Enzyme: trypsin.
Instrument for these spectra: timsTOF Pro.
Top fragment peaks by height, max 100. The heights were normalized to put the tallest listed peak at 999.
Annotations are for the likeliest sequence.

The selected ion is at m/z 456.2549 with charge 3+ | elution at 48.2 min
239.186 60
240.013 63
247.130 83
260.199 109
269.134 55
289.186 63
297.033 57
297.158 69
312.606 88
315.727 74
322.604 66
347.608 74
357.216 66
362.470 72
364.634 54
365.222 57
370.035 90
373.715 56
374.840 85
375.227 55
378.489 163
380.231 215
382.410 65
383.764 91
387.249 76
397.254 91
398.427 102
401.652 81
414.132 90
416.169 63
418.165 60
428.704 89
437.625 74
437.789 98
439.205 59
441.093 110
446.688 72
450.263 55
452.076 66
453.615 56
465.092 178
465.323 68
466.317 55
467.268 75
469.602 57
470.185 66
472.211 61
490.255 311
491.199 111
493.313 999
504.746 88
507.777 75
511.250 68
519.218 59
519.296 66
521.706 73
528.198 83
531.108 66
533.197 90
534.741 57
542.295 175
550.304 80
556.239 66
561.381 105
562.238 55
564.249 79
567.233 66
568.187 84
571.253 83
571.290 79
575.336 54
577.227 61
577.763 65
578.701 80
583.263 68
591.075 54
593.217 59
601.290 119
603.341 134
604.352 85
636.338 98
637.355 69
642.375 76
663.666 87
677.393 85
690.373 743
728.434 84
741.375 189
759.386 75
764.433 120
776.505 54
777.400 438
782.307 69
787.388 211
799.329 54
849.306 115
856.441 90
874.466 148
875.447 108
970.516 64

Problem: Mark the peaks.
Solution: y2 +LK (260.199); y3 +D (375.227); y4 +D (490.255); y5 +L (603.341); y6 +S (690.373); y7 +S (777.400); y8 +P (874.466); b4 (380.231); b5 +L (493.313); b7 +PS (677.393); b8 +S (764.433); y3-H2O (357.216); y7-H2O (759.386); y8-H2O (856.441); y9-NH3 (970.516); b8-H2O(2+) (373.715); a5 (465.323); prec-H2O(3+) (450.263); int(PGPL) (365.222)

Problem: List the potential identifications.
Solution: KPGPLPSSLDDLK, 99%

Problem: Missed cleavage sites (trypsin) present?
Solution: Zero missed sites.

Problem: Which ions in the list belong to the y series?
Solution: y2, y3, y4, y5, y6, y7 and y8.

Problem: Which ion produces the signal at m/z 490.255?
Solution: The ion observed at m/z 490.255 is y4. It represents the last 4 residues (DDLK), charge 1+.

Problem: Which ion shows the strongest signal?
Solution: m/z 493.313 is identified as b5, representing the first 5 residues (KPGPL), charge 1+.